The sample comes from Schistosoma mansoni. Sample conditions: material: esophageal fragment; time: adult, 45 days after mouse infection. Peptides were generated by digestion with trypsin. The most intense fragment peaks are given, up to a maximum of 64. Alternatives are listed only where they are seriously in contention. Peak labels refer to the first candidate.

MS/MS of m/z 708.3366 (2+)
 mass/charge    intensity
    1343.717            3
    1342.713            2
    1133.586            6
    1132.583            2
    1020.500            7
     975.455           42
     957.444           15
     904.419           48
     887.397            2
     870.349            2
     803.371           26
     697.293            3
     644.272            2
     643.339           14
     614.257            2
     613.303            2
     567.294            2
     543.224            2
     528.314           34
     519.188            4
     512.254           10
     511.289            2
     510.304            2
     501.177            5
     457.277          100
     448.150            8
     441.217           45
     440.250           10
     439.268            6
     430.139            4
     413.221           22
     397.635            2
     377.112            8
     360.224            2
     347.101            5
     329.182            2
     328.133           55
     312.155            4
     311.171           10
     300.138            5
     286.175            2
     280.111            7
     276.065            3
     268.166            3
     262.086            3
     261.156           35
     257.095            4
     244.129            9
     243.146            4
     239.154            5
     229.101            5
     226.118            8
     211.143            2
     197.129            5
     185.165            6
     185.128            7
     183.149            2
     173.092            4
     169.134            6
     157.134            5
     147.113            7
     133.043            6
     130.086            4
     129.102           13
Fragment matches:
m/z 147.113: y1 +K
m/z 261.156: y2 +N
m/z 360.224: y3 +V
m/z 457.277: y4 +P
m/z 528.314: y5 +A
m/z 643.339: y6 +D
m/z 803.371: y7 +C(+57.02)
m/z 904.419: y8 +T
m/z 975.455: y9 +A
m/z 257.095: b2 +C(+39.99)L
m/z 328.133: b3 +A
m/z 441.217: b4 +L
m/z 512.254: b5 +A
m/z 613.303: b6 +T
m/z 129.102: y1-18
m/z 130.086: y1-17
m/z 243.146: y2-18
m/z 244.129: y2-17
m/z 439.268: y4-18
m/z 440.250: y4-17
m/z 511.289: y5-17
m/z 887.397: y8-17
m/z 957.444: y9-18
m/z 870.349: b8-18
m/z 229.101: a2
m/z 300.138: a3
m/z 413.221: a4
m/z 157.134: internal LA-28
m/z 169.134: internal PV-28
m/z 173.092: internal AT
m/z 185.128: internal LA
m/z 197.129: internal PV
m/z 262.086: internal TC(+57.02)
m/z 268.166: internal APV
m/z 276.065: internal C(+57.02)D
m/z 286.175: internal LAT
m/z 311.171: internal PVN
m/z 347.101: internal C(+57.02)DA
m/z 377.112: internal TC(+57.02)D
m/z 448.150: internal ATC(+57.02)D
m/z 133.043: Imm-C(cam)
Sequences that fit:
- C(+39.99)LALATC(+57.02)DAPVNK | 75%
- anything else | 25%
Neutral mass: 1414.659 Da